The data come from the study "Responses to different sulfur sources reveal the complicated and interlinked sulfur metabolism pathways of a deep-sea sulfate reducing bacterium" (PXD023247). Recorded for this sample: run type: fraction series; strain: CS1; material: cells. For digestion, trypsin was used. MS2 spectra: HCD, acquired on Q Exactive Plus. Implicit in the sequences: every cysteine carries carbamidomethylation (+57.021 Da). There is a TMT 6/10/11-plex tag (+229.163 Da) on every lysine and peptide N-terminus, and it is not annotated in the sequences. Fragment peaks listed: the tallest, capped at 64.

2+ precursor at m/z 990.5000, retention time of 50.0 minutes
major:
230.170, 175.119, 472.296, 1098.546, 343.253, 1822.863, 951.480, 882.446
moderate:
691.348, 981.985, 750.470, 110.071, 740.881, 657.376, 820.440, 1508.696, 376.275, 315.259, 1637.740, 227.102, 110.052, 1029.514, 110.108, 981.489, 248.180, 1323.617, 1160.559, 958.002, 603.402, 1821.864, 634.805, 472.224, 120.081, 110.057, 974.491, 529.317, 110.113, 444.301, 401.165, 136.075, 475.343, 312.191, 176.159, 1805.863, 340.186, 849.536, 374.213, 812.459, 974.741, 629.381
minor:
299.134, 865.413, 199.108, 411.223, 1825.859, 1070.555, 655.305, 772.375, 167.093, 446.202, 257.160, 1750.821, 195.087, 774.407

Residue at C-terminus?
R (arginine).

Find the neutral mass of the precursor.
Taking the proton mass 1.00728 off the m/z and then multiplying by 2 gives 1978.985 Da.

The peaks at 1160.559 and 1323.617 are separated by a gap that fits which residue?
A residue mass of 163.063, that of tyrosine (Y), matches the observed gap of 163.058.

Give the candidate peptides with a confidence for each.
  LEGQYMFPSNFYVR - 0.99

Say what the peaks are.
120.081 -> immonium F, 136.075 -> immonium Y, 175.119 -> y1, 230.170 -> tag ion, 257.160 -> y2-NH3, 299.134 -> int PSN, 315.259 -> a1, 343.253 -> b1, 444.301 -> a2, 446.202 -> int FPSN, 472.296 -> b2, 529.317 -> b3, 629.381 -> a4, 657.376 -> b4, 820.440 -> b5, 865.413 -> y7-NH3, 882.446 -> y7, 951.480 -> b6, 981.489 -> prec-H2O(2+), 981.985 -> prec-NH3(2+), 1029.514 -> y8, 1070.555 -> a7, 1098.546 -> b7, 1160.559 -> y9, 1323.617 -> y10, 1508.696 -> y12, 1637.740 -> y13, 1805.863 -> b13

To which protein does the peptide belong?
Beta-barrel porin 2 (E8L03_20175, A0ABX6NK90), residues 125 to 138.

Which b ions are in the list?
b1, b2, b3, b4, b5, b6, b7 and b13.

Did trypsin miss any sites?
No, none.

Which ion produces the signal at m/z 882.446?
The ion at m/z 882.446 is y7, corresponding to the last 7 residues (PSNFYVR), charge 1+.